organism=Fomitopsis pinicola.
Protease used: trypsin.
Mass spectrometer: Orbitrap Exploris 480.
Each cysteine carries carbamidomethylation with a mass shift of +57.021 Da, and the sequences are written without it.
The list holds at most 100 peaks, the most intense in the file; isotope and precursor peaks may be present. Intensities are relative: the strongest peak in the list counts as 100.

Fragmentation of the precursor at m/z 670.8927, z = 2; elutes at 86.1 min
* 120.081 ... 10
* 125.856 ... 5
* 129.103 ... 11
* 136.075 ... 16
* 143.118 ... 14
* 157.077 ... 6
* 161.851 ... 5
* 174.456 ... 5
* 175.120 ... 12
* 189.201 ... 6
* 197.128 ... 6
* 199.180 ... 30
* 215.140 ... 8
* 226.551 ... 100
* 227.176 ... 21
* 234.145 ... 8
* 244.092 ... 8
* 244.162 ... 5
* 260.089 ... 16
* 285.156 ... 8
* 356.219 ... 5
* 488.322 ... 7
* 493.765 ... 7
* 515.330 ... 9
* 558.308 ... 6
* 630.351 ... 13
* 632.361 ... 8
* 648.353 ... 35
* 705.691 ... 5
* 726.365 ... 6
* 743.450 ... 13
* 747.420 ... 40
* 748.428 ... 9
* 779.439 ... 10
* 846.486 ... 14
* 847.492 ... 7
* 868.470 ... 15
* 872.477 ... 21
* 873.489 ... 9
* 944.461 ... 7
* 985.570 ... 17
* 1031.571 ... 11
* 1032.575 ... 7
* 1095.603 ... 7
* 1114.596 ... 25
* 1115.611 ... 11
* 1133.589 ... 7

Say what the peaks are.
y1 +R 175.12, y5 515.33, y7 +LD 743.45, y8 +E 872.48, y9 +I 985.57, b2 +LL 227.18, b3 +E 356.22, a2 199.18

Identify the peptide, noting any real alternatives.
LLEIELDAVGIR
Confidence: confident, 99%
Runners-up: none in contention
Likely interfering peptide: YGLIHNIGIGGAVVCSLLR/3 at m/z 671.38, with y4 488.32, y5 648.35, y6 747.42, y7 846.49, b8 868.47, y10 1031.57, b11 1095.60